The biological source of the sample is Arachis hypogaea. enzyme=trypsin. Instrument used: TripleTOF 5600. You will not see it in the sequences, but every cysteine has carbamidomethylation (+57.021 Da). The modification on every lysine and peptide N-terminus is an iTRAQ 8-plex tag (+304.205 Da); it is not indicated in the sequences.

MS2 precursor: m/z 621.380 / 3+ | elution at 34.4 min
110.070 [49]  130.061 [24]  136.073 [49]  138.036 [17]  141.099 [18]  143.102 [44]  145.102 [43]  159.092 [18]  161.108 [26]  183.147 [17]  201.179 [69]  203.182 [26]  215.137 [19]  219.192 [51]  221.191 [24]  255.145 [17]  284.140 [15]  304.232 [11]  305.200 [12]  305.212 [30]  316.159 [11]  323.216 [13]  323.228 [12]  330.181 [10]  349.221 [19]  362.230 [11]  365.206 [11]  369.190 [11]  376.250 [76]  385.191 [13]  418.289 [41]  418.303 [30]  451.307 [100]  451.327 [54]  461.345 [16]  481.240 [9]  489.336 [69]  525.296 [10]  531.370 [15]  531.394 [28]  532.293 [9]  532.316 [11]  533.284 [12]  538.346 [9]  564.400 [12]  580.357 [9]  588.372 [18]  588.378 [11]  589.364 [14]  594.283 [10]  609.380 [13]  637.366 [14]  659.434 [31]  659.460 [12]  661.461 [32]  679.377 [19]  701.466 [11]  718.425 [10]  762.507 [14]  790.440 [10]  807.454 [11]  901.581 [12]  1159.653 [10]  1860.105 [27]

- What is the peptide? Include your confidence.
  * AIPWTNITPLK, 99%

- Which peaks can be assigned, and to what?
  159.092 is imm. W | 305.212 is cleaved tag | 376.250 is b1 | 451.327 is y1 | 461.345 is a2 | 489.336 is b2 | 564.400 is y2 | 661.461 is y3 | 762.507 is y4

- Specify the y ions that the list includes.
  y1, y2, y3 and y4.

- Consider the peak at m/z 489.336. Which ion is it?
  That peak, m/z 489.336, is b2: the first 2 residues (AI), charge 1+.

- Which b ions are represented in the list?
  b1 and b2.

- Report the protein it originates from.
  AMP-dependent synthetase/ligase domain-containing protein (Ahy_A10g047958, A0A445B3V9), residues 489 to 499 (not unique: other genes encoding it, 1).